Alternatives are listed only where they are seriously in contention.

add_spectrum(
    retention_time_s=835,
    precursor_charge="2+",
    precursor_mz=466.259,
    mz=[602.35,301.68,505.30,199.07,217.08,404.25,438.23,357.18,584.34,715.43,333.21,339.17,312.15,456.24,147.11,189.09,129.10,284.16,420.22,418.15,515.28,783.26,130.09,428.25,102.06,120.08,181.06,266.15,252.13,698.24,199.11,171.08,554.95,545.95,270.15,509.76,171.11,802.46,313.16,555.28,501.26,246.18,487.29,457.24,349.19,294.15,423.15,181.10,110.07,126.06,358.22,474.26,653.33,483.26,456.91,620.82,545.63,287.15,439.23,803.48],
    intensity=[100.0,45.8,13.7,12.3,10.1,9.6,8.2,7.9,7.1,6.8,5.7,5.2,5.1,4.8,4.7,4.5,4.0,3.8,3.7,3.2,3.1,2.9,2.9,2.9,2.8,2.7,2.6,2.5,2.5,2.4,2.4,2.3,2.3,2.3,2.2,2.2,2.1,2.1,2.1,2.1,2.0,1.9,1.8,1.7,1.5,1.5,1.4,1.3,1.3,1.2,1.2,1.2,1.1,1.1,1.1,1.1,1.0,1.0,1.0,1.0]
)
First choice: ESIPTASVK [0.99]
Mods: none; Theoretical neutral mass: 930.5022 Da; Intensity explained: 78%; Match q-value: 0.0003; Protein match: Large ribosomal subunit protein uL14 (rplN, B2UMS9); Species: Akkermansia muciniphila; Observed mass: 930.503 Da; Order not shown by the fragments: none
Fragment annotation:
102.06	a1
129.10	y1-H2O
130.09	y1-NH3
147.11	y1
171.11	int PT-CO
181.10	int PT-H2O
189.09	a2
199.07	b2-H2O
199.11	int PT
217.08	b2
246.18	y2
252.13	int PTA-H2O
270.15	int PTA
301.68	y6²⁺
312.15	b3-H2O
333.21	y3
357.18	int PTAS
358.22	y7²⁺
404.25	y4
456.24	int PTASV
487.29	y5-H2O
505.30	y5
584.34	y6-H2O
602.35	y6
715.43	y7
802.46	y8

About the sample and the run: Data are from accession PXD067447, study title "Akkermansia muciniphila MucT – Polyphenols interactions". The biological material was derived from Akkermansia muciniphila ATCC BAA-835. For digestion, trypsin was used. The peptide ions were fragmented by HCD; the mass spectrometer was Orbitrap Exploris 480.